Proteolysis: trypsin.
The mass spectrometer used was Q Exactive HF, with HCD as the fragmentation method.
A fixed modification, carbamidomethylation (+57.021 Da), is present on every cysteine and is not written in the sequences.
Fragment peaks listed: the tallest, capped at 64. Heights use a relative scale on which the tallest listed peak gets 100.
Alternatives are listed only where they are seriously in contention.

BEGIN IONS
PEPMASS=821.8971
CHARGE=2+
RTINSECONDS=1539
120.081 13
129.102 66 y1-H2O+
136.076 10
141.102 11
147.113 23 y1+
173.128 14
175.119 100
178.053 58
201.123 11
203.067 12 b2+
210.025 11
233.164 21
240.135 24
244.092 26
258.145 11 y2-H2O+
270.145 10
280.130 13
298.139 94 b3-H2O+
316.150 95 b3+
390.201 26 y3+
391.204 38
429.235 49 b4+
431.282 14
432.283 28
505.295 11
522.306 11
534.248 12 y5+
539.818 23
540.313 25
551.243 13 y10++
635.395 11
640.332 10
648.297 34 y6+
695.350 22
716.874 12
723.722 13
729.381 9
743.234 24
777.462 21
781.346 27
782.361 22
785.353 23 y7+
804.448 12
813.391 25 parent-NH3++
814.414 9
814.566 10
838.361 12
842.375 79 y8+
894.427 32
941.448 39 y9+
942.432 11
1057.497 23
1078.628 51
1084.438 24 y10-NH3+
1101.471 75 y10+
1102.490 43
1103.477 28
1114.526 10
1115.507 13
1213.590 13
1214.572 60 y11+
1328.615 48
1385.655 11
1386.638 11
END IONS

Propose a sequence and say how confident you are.
DSILLCVGHNSGNEK [secure]

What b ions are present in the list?
b2, b3 and b4.

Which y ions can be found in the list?
y1, y3, y5, y6, y7, y8, y9, y10 and y11.

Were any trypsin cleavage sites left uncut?
Zero missed sites.